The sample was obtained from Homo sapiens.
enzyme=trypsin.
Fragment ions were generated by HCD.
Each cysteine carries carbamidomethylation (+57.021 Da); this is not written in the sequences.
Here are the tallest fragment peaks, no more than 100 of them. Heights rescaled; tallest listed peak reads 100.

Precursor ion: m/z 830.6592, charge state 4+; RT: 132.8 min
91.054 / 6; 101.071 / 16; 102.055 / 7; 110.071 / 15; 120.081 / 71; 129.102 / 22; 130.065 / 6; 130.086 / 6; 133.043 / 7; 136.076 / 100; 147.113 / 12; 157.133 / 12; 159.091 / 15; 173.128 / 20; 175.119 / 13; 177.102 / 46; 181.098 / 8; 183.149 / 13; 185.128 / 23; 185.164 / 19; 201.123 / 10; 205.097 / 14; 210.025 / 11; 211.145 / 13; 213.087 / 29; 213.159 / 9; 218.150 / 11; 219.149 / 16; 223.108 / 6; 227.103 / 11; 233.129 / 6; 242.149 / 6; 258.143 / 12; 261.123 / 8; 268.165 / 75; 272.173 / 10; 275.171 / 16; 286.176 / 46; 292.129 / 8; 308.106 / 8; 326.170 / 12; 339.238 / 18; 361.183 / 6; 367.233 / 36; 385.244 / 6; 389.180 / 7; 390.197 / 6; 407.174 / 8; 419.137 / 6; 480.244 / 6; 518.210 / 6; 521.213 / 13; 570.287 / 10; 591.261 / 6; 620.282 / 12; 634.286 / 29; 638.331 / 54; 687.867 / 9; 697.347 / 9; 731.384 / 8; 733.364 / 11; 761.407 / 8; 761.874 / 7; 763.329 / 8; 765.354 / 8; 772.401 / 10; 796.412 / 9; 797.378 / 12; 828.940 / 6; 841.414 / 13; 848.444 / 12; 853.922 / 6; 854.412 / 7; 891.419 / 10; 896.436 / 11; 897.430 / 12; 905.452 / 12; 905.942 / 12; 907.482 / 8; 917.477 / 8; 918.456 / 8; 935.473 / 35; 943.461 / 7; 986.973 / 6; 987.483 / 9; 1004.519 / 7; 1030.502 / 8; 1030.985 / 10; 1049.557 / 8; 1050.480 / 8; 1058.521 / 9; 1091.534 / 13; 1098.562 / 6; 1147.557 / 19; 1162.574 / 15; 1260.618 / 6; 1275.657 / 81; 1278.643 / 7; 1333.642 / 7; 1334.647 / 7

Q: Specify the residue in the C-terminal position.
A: Lysine, written K.

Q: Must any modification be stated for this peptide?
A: Yes. What should be reported: oxidation on M25.

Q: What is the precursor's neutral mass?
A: 3318.608 Da [(m/z − 1.00728) × 4].

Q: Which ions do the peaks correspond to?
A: imm Q 101.07; imm E 102.06; imm F 120.08; y1-H2O 129.10; y1-NH3 130.09; imm C(cam) 133.04; imm Y 136.08; y1 147.11; int LA-CO 157.13; int LS-CO 173.13; a2 177.10; int PL-CO 183.15; int LA 185.13; int VL-CO 185.16; int LS 201.12; b2 205.10; int PL 211.15; int PD 213.09; int VL 213.16; int EP 227.10; y2-NH3 258.14; y2 275.17; int YQ 292.13; int CF 308.11; int PDL 326.17; int LASL 385.24; y3 390.20; int CFV 407.17; y5-CH4SO 570.29; b5-H2O 620.28; y5 634.29; y11++ 638.33; y12++ 687.87; y13++ 761.41; y6 763.33; y14++ 841.41; b7 848.44; y7 891.42; y15-H2O++ 896.44; y15++ 905.45; a8 907.48; b8-H2O 917.48; b8-NH3 918.46; b8 935.47; y16++ 986.97; y8-NH3 987.48; y8 1004.52; y17++ 1030.50; b27+++ 1058.52; y9 1091.53; b10 1147.56; y10 1162.57; b11 1260.62; y11 1275.66; b23-H2O++ 1334.65

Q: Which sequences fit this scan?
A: GFYNRPLSPDLSYQCFVLASLKEPM(ox)DQK
Confidence in the match: 99%

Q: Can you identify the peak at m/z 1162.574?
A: The peak at m/z 1162.574 is y10: the last 10 residues (ASLKEPMDQK), charge 1+.

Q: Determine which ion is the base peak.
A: At m/z 136.076: imm Y, corresponding to the immonium ion of tyrosine.